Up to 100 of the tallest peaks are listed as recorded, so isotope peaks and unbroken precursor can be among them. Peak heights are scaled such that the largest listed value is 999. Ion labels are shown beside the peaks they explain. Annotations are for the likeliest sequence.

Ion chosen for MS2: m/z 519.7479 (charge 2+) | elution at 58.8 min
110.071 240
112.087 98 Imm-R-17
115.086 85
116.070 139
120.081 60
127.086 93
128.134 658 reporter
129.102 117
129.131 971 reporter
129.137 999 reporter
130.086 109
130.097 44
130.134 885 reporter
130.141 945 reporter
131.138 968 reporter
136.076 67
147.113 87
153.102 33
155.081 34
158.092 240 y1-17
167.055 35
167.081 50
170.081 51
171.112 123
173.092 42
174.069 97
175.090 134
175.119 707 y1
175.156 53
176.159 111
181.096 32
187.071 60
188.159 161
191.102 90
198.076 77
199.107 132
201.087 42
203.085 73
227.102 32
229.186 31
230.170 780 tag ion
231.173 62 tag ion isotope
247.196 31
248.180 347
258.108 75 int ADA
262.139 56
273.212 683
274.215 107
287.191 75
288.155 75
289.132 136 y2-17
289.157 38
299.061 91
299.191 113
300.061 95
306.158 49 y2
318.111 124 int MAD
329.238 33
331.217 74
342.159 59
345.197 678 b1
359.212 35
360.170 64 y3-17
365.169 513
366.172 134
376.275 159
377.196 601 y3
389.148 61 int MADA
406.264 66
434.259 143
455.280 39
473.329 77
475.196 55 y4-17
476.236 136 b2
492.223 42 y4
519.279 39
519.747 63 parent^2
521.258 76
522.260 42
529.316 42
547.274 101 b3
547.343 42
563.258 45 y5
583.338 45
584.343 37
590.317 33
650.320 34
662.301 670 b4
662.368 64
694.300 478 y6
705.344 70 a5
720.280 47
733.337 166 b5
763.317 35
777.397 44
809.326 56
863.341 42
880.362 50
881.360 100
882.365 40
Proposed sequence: [+229.1629]-N[+0.9840]MADAMR
Estimated confidence: secure, 99%
Next best: none
Modified residues: a TMT 6/10/11-plex tag on the N-terminus and deamidation on N1; Elemental formula: C38[13C]4H72N11[15N]O14S2; Precursor mass error: -2.4 ppm; Protein match: ATP-citrate synthase (ACLY, P53396); Species: Homo sapiens; Order taken from the database: none

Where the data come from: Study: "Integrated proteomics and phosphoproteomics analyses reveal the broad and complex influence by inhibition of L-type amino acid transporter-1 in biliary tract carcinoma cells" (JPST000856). The material is from Homo sapiens. Sample details: strain: KKU-100; material: biliary tract cancer cells; extract: whole proteome. Peptides were produced with trypsin as the protease. Source instrument: Q Exactive.